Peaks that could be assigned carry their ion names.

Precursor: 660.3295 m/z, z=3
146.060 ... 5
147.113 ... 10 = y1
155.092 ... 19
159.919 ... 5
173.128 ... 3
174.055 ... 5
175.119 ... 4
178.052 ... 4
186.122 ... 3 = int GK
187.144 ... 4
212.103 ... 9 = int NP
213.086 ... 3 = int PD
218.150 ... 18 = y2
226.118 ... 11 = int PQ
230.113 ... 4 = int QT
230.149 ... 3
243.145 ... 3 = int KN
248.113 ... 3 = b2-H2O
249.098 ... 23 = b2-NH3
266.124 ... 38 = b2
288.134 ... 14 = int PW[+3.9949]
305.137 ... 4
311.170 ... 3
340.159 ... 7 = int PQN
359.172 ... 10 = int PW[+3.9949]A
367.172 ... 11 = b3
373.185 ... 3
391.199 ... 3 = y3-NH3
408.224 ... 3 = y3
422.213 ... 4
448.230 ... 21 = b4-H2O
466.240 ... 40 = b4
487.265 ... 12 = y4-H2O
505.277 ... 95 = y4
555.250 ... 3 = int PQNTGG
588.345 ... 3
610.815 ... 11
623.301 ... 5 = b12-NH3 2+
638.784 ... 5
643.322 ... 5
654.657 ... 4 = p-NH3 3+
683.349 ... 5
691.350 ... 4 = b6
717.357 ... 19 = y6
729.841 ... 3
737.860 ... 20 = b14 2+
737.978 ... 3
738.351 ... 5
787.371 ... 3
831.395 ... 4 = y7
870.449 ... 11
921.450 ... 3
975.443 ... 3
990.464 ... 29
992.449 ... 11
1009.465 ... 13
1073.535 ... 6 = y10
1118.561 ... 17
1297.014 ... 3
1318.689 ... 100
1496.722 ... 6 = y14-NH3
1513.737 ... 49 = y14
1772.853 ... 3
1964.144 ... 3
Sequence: HQTVPQNTGGKNPDPW[+3.9949]AK, fairly high
Precursor mass error: +0.5 ppm | Bond coverage: 11 of 17 | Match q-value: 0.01 | Precursor neutral mass: 1977.967 Da | Residues the ladder does not order: H1-Q2, P5-Q6, N7-T8, G9-K11, P13-D14

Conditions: Species: Homo sapiens. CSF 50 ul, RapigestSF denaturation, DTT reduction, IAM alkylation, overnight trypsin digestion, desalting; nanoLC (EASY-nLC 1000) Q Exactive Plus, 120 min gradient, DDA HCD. Recorded for this sample: material: cerebrospinal fluid. The protein sample was treated with trypsin for digestion. The software merged each recognised isotope cluster into one peak at charge 1.